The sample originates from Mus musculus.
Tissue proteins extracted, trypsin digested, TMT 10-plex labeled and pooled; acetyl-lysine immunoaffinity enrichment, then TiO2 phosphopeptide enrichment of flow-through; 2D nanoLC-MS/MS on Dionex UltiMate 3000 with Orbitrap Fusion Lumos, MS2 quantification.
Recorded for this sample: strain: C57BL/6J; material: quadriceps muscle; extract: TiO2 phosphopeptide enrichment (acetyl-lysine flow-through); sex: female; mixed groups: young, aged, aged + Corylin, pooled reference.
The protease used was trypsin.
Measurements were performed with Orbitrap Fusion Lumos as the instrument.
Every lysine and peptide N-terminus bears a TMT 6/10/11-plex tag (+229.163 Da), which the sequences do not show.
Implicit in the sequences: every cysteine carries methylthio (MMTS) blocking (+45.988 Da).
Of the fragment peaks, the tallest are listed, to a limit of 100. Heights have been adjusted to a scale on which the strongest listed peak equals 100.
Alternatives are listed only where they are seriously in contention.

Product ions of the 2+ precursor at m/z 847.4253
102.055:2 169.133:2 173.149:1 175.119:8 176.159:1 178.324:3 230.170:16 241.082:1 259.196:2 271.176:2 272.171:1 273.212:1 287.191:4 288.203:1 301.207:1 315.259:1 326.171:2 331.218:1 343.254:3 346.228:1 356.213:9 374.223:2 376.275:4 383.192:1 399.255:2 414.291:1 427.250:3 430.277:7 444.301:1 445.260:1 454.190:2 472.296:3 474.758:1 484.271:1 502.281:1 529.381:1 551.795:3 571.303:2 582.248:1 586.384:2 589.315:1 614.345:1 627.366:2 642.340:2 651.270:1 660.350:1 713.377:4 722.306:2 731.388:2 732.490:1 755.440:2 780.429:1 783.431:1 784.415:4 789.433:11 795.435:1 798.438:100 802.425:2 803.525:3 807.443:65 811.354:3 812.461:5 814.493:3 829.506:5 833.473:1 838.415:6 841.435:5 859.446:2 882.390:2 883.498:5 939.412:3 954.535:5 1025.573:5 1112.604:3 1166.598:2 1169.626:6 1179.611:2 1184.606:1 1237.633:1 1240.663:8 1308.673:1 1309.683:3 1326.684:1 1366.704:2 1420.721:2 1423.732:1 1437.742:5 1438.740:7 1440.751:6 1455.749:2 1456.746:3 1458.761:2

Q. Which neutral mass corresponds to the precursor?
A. Applying (m/z − 1.00728) × 2 yields 1692.836 Da.

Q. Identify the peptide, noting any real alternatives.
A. GS[Phospho]AGSAAAGPVEAAIR, 0.99

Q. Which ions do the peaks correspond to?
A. 102.06 (immonium E), 175.12 (y1), 230.17 (cleaved tag), 259.20 (a1), 271.18 (y2-NH3), 287.19 (b1), 288.20 (y2), 326.17 (int. PVE), 356.21 (b2-H3PO4), 383.19 (int. GPVE), 427.25 (b3-H3PO4), 430.28 (y4), 454.19 (b2), 484.27 (b4-H3PO4), 571.30 (b5-H3PO4), 582.25 (b4), 642.34 (b6-H3PO4), 651.27 (b5-H2O), 713.38 (b7-H3PO4), 722.31 (b6-H2O), 755.44 (y7), 784.42 (b8-H3PO4), 795.44 (y8-NH3), 798.44 (prec-H3PO4++), 811.35 (b7), 812.46 (y8), 838.42 (prec-H2O++), 841.44 (b9-H3PO4), 882.39 (b8), 883.50 (y9), 939.41 (b9), 954.54 (y10), 1025.57 (y11), 1112.60 (y12), 1166.60 (b12-H3PO4), 1169.63 (y13), 1237.63 (b13-H3PO4), 1240.66 (y14), 1308.67 (b14-H3PO4), 1309.68 (y15-H3PO4)

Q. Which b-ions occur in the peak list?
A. b1, b2, b4, b7, b8 and b9.

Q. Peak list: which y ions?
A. y1, y2, y4, y7, y8, y9, y10, y11, y12, y13 and y14.

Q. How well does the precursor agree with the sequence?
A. Expected m/z 847.4272; deviation -2.3 ppm.